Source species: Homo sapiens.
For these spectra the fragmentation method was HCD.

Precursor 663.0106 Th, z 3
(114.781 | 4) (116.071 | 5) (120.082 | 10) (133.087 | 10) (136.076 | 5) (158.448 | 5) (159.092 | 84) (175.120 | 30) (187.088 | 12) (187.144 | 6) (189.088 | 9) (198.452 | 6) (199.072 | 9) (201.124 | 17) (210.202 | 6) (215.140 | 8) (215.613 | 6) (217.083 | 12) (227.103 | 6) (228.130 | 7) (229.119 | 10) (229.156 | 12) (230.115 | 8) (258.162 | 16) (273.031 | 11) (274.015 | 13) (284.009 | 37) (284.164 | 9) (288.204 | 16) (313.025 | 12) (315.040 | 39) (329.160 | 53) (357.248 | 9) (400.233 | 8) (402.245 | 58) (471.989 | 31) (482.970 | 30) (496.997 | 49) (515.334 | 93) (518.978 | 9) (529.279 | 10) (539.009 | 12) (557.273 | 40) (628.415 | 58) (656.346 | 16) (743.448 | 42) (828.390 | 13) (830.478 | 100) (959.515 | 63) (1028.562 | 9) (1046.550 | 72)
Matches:
  AAWVEVGDISESDLLNLR (0.99)
Formula: C87H139N23O30
Error: +2.1 ppm
Matched intensity: 66%
Bonds covered: 13 of 17
Stretches of unproven order: A1-W3, V4-E5, G7-D8
What each peak is: {"y1": 175.120, "y2": 288.204, "y3": 402.245, "y4": 515.334, "y5": 628.415, "y6": 743.448, "y7": 830.478, "y8": 959.515, "y9": 1046.550, "b3": 329.160, "b5": 557.273, "b6": 656.346, "b8": 828.390, "a5": 529.279, "internal-SE-CO": 189.088, "internal-SE-H2O": 199.072, "internal-IS": 201.124, "internal-SE": 217.083, "internal-VE": 229.119, "immonium W": 159.092}